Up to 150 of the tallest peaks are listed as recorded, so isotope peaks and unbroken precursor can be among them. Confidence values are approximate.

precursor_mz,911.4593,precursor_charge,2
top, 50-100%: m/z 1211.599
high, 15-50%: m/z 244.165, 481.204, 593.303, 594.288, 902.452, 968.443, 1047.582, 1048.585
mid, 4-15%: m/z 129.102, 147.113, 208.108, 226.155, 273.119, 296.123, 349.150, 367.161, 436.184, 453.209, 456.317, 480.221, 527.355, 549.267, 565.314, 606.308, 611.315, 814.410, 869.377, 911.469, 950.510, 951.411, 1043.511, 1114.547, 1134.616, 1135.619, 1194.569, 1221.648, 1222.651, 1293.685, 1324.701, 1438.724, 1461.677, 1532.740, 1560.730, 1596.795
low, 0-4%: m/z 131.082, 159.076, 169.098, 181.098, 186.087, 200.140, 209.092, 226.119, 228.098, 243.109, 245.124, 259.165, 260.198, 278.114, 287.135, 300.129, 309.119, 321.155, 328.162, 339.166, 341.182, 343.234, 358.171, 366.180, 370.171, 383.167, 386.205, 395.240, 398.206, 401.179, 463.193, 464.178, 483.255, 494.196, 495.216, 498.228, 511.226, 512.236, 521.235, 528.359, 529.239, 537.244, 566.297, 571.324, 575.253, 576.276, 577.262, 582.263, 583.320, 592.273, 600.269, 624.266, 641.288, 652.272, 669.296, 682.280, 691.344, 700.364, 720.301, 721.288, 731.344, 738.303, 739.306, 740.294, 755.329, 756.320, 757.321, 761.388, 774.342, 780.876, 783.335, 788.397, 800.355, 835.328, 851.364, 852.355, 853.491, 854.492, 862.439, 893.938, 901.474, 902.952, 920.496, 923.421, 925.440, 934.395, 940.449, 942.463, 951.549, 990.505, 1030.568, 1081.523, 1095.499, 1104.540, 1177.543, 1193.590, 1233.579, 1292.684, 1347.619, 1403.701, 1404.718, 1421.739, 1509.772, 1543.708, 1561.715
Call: QPSANIPATQNENNVPK
Probability correct: 99%
Mods: none
Elemental formula: C76H124N24O28
Calculated monoisotopic mass: 1820.9017 Da
Precursor mass error: +1.3 ppm
Backbone bonds with an ion: 14 of 16
Protein: Uncharacterized protein (SMACR_07684, A0A8S9A3W4)
Protein positions: 126-142
Fragment assignments:
129.102  y1-H2O
131.082  int. SA-CO
147.113  y1
159.076  int. SA
169.098  int. PA
186.087  int. AN
208.108  b2-H2O
209.092  b2-NH3
226.119  b2
226.155  y2-H2O
244.165  y2
273.119  int. SAN
296.123  b3-NH3
328.162  int. NNV
343.234  y3
366.180  b4-H2O
367.161  b4-NH3
370.171  int. PSAN
386.205  int. SANI
398.206  int. PATQ
480.221  b5-H2O
481.204  b5-NH3
483.255  int. PSANI
498.228  b5
549.267  y10-NH3++
571.324  y5
583.320  a6
593.303  b6-H2O
594.288  b6-NH3
606.308  y11++
611.315  b6
641.288  int. PATQNE
691.344  b7-NH3
700.364  y6
761.388  b8-H2O
814.410  y7
862.439  b9-H2O
902.452  precursor-H2O++
902.952  precursor-H2O++ isotope
925.440  y8-NH3
942.463  y8
990.505  b10-H2O
1043.511  y9
1104.540  b11-H2O
1114.547  y10
1193.590  y11-H2O
1194.569  y11-NH3
1211.599  y11
1233.579  b12-H2O
1347.619  b13-H2O
1438.724  y13
1461.677  b14-H2O
1509.772  y14
1560.730  b15-H2O
1596.795  y15
Probable co-eluting peptide: GGQGTQASSPPPNDAPVIK (2+, m/z 910.96): b3 243.109, y2 260.198, b4 300.129, b5 401.179, y4 456.317, y5 527.355, b6 529.239, b7 600.269, b9 774.342, b11 968.443, y10 1047.582, y11 1134.616, y12 1221.648, y13 1292.684, b17 1561.715

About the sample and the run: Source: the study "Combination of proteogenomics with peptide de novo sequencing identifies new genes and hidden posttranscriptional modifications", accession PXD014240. The sample derives from Sordaria macrospora. Sample conditions: strain: R19027 (wild type); genotype: wild type; genome: PRJNA391581; material: mycelium; time: 7 days; medium: BMM liquid medium; method: trypsin digestion, pH 8. Protein digestion was performed with trypsin.